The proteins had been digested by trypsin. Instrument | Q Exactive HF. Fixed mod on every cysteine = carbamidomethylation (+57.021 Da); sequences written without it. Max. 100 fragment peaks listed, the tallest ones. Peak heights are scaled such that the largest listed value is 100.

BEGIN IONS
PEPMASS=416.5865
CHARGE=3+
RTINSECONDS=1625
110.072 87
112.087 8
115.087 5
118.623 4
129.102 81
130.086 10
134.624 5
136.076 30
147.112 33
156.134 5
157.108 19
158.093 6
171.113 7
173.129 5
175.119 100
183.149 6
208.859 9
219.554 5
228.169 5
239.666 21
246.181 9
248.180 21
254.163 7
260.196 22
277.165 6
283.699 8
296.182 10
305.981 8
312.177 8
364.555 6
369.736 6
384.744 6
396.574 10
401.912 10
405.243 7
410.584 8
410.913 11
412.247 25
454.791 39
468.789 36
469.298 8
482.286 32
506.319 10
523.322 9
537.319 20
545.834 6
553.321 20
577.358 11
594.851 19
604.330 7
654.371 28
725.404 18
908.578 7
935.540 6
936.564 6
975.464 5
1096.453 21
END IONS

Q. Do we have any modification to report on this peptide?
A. Negative.

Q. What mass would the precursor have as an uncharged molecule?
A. Mass (neutral) 1246.738 Da, computed as (m/z − 1.00728) × 3.

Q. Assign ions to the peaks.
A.
- imm(H), 110.072
- imm(R-17), 112.087
- b2^2, 157.108
- y1-17, 158.093
- internal GL, 171.113
- y1, 175.119
- internal RP, 254.163
- y5^2, 277.165
- b2-17, 296.182
- y2, 312.177
- p-18^3, 410.584
- p-17^3, 410.913
- b8^2, 412.247
- b9^2, 468.789
- y4, 482.286
- b4-17, 506.319
- b10^2, 537.319
- y5, 553.321
- b5-17, 577.358
- y6, 654.371
- y7, 725.404
- a9, 908.578
- y9, 935.540
- b9, 936.564

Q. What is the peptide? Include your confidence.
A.
- RRPIATAGLHR	99%

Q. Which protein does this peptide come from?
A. NADH dehydrogenase [ubiquinone] 1 subunit C2 (NDUFC2, O95298), residues 49 to 59; number of other genes with the same peptide: 1.

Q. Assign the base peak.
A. The peak at m/z 175.119 is the ion y1, which here means the last residue (R), charge 1+.

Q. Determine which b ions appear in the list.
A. b2, b8, b9 and b10.